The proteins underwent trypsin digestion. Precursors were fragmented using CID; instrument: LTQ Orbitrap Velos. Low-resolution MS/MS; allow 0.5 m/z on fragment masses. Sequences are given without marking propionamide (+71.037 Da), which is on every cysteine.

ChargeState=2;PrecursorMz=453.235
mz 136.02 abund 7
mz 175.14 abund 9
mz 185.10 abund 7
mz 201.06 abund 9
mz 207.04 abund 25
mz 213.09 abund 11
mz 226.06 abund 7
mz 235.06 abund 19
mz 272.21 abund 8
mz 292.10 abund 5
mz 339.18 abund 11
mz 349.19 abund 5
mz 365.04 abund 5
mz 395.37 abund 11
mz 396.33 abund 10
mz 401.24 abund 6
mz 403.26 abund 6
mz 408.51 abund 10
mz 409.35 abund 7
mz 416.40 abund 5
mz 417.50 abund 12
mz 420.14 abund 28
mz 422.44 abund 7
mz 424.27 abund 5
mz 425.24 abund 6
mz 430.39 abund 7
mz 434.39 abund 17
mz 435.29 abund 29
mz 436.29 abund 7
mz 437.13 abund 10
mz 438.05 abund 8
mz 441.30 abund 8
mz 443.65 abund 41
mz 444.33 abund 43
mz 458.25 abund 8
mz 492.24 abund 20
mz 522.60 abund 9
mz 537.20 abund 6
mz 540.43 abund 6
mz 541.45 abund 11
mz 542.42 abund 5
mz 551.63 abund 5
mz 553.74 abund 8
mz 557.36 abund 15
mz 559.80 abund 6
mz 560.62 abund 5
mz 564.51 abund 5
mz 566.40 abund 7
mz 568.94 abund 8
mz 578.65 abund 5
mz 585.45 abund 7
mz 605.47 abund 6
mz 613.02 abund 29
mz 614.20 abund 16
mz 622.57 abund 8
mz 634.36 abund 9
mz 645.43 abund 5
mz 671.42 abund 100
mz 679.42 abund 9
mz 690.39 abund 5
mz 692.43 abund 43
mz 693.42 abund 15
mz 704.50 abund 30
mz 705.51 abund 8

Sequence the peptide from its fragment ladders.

At charge 2+, a precursor m/z of 453.235 gives a neutral mass of 904.455 Da.

Stepping through the y ions from the C-terminus, beginning from water plus a proton (19.018):
y1 175.14: +156.12 = R
y2 272.21: +97.07 = P
y3 458.25: +186.04 = W
y4 557.36: +99.11 = V
y 671.42: +114.06 = tentatively N, or G + G
From: last y ion; to: whole peptide (MH+); difference: 234.04 = a gap (could be A + Y, or F + S, or H + P, or M(+15.99) + S, in either order)

b series read N-terminus first; origin at a proton (1.007):
b2 235.06: +234.05 = a gap (could be A + Y, or F + S, or H + P, or M(+15.99) + S, in either order)
b3 292.10: +57.04 = G
b4 349.19: +57.09 = G
b6 634.36: +285.17 = a gap (could be E + R, or V + W, in either order)
From: last b ion; to: whole peptide (MH+ - H2O); difference: 253.09 = a gap (could be P + R, in either order)

What the steps support is (234.05 Da)GGVWPR; they leave the rest open.

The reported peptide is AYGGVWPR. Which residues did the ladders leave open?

234.05 = AY (calculated 234.100)
Peptide mass: 904.456 Da (calculated).

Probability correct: 99%
What each peak is: 136.02: immonium Y | 175.14: y1 | 235.06: b2 | 272.21: y2 | 292.10: b3 | 349.19: b4 | 441.30: y3-17 | 444.33: p-18(2+) | 458.25: y3 | 557.36: y4 | 634.36: b6 | 671.42: y6